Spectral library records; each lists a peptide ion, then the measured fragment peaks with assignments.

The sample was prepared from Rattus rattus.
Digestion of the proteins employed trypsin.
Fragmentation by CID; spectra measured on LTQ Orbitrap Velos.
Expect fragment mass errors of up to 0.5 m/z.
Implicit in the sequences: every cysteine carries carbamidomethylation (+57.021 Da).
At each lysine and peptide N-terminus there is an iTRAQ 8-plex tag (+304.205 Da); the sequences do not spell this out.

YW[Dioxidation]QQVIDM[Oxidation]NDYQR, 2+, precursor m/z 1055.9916
(466.2 | 9) <y3>
(467.3 | 2) <y3 isotope>
(468.3 | 4) <b1>
(686.3 | 3) <b2>
(778.4 | 14)
(779.4 | 6)
(814.5 | 4) <b3>
(842.4 | 9) <y6>
(843.4 | 4) <y6 isotope>
(893.4 | 5)
(894.5 | 2)
(942.5 | 9) <b4>
(943.5 | 5) <b4 isotope>
(957.5 | 3) <y7>
(1006.6 | 4)
(1007.5 | 2)
(1013.6 | 3) <a5>
(1014.8 | 2)
(1015.8 | 12)
(1024.3 | 100) <b5-17>
(1025.1 | 6)
(1105.6 | 2)
(1154.6 | 7) <b6>
(1155.6 | 4) <b6 isotope>
(1169.5 | 2) <y9>
(1269.6 | 18) <b7>
(1270.6 | 13) <b7 isotope>
(1562.6 | 3)
(1563.6 | 3)
(1581.7 | 4)
(1582.7 | 4)
(1626.6 | 3) <y12-17>
(1627.6 | 4) <b10-18>
(1645.7 | 5) <b10>
(1646.7 | 3) <b10 isotope>
(1742.7 | 5)
(1743.7 | 8)
(1744.7 | 3)
(1806.8 | 3)
(1807.8 | 5)
Conf.: 0.90

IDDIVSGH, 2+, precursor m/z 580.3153
(195.1 | 7) <y2-18>
(201.2 | 7)
(213.1 | 24) <y2>
(282.2 | 7) <y3-18>
(300.2 | 47) <y3>
(399.3 | 19) <y4>
(418.4 | 33) <b1>
(451.4 | 23)
(494.3 | 7) <y5-18>
(512.3 | 45) <y5>
(513.3 | 10) <y5 isotope>
(533.3 | 57) <b2>
(534.3 | 10) <b2 isotope>
(548.5 | 8)
(627.4 | 32) <y6>
(628.4 | 11) <y6 isotope>
(647.4 | 8)
(648.4 | 100) <b3>
(649.4 | 21) <b3 isotope>
(742.4 | 20) <y7>
(743.4 | 9) <y7 isotope>
(760.5 | 7)
(761.5 | 69) <b4>
(762.5 | 16) <b4 isotope>
(855.5 | 31)
(856.5 | 13)
(859.6 | 8)
(860.6 | 91) <b5>
(861.5 | 29) <b5 isotope>
(929.6 | 25) <b6-18>
(930.6 | 10) <b6-18 isotope>
(947.6 | 22) <b6>
(948.6 | 9) <b6 isotope>
(986.6 | 34) <b7-18>
(987.7 | 18) <b7-18 isotope>
(999.6 | 6)
(1003.7 | 6)
(1004.6 | 50) <b7>
(1005.6 | 23) <b7 isotope>
(1022.7 | 7)
Conf.: 0.99